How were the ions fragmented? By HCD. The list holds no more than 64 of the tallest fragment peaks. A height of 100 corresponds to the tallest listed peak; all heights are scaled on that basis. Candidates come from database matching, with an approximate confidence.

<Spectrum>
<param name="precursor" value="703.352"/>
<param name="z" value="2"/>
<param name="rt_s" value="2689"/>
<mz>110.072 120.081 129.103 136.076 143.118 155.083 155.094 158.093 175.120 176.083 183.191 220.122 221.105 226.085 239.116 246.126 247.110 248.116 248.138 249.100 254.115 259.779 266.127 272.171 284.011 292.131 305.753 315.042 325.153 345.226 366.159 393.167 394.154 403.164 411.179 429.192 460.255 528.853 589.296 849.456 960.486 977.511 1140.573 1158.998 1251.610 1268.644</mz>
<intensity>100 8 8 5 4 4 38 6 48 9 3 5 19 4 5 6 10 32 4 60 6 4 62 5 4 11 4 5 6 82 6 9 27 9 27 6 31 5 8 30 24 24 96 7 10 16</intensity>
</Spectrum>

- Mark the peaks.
    175.120 y1
  345.226 y3
  460.255 y4
  589.296 y5
  849.456 y7
  977.511 y8
  1140.573 y9
  1268.644 y10
  266.127 b2
  429.192 b3
  158.093 y1-NH3
  960.486 y8-NH3
  1251.610 y10-NH3
  248.116 b2-H2O
  249.100 b2-NH3
  411.179 b3-H2O
  292.131 int QY
  110.072 imm. H
  120.081 imm. F
  136.076 imm. Y

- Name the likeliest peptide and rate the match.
  HQYQFLEDAVR (near certain)